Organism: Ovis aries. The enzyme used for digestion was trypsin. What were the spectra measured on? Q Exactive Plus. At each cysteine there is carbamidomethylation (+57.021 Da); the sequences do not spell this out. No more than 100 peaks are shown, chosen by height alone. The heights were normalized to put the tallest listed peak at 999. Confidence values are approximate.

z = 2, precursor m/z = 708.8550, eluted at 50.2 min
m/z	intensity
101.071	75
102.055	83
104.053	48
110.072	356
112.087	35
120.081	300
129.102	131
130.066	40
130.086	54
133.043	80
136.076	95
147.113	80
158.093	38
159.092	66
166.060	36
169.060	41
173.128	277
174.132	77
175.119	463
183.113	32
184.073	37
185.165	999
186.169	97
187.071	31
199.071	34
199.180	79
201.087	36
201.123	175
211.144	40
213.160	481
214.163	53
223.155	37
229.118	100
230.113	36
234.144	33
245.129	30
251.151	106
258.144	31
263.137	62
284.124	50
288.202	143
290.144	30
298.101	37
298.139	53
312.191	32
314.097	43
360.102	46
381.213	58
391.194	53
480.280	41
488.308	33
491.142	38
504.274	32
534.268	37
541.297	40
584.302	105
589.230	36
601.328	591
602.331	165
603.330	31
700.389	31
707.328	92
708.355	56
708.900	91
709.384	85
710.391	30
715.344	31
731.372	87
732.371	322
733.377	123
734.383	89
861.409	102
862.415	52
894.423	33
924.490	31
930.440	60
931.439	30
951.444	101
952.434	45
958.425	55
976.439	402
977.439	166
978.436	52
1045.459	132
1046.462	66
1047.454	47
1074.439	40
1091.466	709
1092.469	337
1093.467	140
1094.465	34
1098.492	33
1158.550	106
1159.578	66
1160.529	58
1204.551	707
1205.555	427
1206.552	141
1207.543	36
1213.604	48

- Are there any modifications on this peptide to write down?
  Yes, the peptide has formylation on S5.

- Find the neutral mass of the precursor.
  Multiplying (m/z − 1.00728) by 2 gives a neutral mass of 1415.695 Da.

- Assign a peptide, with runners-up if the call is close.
  1) VIIDS[Formyl]EMPLTDR (fairly confident)

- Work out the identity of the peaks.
  y1 +R 175.12
y2 +D 290.14
y3 +T 391.19
y4 +L 504.27
y5 +P 601.33
y6 +M 732.37
y7 +E 861.41
y8 +S[Formyl] 976.44
y9 +D 1091.47
y10 +I 1204.55
b2 +VI 213.16
y1-NH3 158.09
y5-NH3 584.30
y6-NH3 715.34
y8-H2O 958.43
y9-NH3 1074.44
a2 185.17
int(ID-CO) 201.12
int(PL) 211.14
int(ID) 229.12
int(PLT) 312.19
int(DS[Formyl]E) 360.10
int(DS[Formyl]EM) 491.14
immonium E 102.06
immonium M 104.05
immonium R-NH3 112.09
a2 13C 186.17
b2 13C 214.16
y5 13C 602.33
y5 13C2 603.33
y6 13C 733.38
y6 13C2 734.38
y7 13C 862.42
y8 13C 977.44
y8 13C2 978.44
y9 13C 1092.47
y9 13C2 1093.47
y9 13C3 1094.47
y10 13C 1205.56
y10 13C2 1206.55

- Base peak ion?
  The identity of the m/z 185.165 peak is a2: the first 2 residues (VI), charge 1+, minus CO.

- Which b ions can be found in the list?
  b2.

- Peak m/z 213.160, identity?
  The signal at m/z 213.160 is annotated b2: the first 2 residues (VI), charge 1+.

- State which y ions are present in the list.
  y1, y2, y3, y4, y5, y6, y7, y8, y9 and y10.